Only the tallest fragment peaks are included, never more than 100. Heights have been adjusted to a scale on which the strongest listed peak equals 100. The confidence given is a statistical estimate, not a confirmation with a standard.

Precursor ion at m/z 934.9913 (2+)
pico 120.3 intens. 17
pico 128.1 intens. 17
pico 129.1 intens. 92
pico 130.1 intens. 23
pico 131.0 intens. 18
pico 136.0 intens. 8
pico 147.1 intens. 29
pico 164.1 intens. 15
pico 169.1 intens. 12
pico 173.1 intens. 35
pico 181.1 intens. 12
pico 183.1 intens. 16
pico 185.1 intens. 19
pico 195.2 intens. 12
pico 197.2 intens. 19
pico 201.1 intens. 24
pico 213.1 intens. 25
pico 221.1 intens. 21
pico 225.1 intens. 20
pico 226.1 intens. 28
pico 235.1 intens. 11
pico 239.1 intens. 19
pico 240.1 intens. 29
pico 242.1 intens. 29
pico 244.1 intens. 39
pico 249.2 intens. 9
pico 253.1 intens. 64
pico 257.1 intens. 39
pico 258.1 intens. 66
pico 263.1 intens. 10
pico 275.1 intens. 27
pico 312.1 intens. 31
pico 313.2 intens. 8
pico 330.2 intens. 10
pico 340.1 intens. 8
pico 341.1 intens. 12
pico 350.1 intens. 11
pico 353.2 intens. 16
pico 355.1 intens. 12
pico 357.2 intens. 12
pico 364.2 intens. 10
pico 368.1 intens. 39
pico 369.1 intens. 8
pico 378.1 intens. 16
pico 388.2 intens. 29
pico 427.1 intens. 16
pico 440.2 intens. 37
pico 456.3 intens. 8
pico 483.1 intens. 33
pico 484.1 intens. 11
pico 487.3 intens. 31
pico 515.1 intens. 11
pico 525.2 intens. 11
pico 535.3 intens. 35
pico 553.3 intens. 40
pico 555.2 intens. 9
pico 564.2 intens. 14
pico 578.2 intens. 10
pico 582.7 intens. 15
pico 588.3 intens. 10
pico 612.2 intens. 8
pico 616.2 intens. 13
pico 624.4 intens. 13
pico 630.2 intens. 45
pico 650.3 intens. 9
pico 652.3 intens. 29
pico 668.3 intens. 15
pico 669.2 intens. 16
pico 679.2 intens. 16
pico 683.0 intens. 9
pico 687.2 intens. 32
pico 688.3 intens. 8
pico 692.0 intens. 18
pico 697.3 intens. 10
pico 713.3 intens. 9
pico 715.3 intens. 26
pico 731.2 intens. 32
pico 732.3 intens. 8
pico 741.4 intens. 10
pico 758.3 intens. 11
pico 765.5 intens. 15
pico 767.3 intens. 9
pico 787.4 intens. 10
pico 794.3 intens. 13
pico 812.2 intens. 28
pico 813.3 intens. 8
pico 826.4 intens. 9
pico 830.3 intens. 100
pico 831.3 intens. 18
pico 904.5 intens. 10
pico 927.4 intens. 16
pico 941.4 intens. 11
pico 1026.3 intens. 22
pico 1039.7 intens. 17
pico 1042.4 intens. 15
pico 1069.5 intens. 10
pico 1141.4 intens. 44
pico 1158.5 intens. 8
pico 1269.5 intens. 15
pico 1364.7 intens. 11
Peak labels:
y1: 147.1
y2: 275.1
y3: 388.2
y4: 487.3
y9: 1039.7
b2: 201.1
b5: 578.2
b6: 715.3
b7: 830.3
b8: 927.4
b9: 1026.3
b10: 1141.4
b11: 1269.5
y1-H2O: 129.1
y2-H2O: 257.1
y2-NH3: 258.1
b2-H2O: 183.1
b3-H2O: 330.2
b6-H2O: 697.3
b7-H2O: 812.2
b12-H2O: 1364.7
a2: 173.1
a6: 687.2
b7 isotope: 831.3
Proposed peptide: VTFDDHDPVDKIVLQK
Posterior probability: 99%
Mods: none | Theoretical neutral mass: 1867.9680 Da | Explained intensity: 37% | Backbone bonds with an ion: 12 of 15 | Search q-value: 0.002 | From protein: Heterogeneous nuclear ribonucleoproteins A2/B1 (HNRNPA2B1, P22626) | Location: 158-173 | Protein's organism: Homo sapiens | Observed mass: 1867.968 Da | Order taken from the database: V1-T2, F3-D5

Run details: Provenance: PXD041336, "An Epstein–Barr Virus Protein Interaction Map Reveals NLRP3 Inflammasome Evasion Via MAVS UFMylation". The sample under study is from Homo sapiens. Recorded for this sample: strain: P3HR-1 ZHT/RHT (Burkitt lymphoma B cell line, type II EBV); material: cells; genotype: doxycycline-inducible HA-tagged EBV ORF; treatment: lytic induction (4-hydroxytamoxifen 400 nM and sodium butyrate 500 µM) plus doxycycline 5 µg/ml bait induction; time: 24 h lytic induction, 15 h doxycycline; medium: RPMI-1640 with 10% FBS; extract: anti-HA affinity purification, HA peptide elution. Enzyme: trypsin. Fragmentation: HCD; instrument: Orbitrap Fusion Lumos. Fragment masses are of low resolution, good to about 0.5 m/z.